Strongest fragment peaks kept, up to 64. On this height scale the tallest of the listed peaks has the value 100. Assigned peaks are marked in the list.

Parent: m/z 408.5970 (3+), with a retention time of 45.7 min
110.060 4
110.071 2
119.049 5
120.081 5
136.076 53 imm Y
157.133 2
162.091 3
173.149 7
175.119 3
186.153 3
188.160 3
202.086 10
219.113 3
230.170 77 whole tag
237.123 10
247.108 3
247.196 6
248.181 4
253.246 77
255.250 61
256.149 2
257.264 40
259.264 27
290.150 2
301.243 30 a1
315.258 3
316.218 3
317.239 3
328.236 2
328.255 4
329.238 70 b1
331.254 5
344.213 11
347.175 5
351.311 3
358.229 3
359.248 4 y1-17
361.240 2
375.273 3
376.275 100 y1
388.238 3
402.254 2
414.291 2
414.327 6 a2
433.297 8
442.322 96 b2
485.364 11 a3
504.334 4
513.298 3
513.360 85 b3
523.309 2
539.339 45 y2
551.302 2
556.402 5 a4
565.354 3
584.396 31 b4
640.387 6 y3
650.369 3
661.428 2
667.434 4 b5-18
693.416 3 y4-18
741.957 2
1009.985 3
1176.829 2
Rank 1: (+229.16)-VLAATYK(+229.16)
Confidence: firm, 99%
Elemental formula: C52[13C]8H100N10[15N]2O14
Calculated mass: 1222.7691 Da
Cleavages seen: 6 of 6
Measured neutral mass: 1222.769 Da
Order not shown by the fragments: none

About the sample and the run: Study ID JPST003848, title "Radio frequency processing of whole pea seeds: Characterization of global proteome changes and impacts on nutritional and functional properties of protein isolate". Sample species: Lathyrus oleraceus subsp. oleraceus. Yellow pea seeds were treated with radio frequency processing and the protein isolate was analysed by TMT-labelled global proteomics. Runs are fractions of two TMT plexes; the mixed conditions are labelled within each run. Proteins were proteolysed with trypsin. Mass spectrometer: Q Exactive.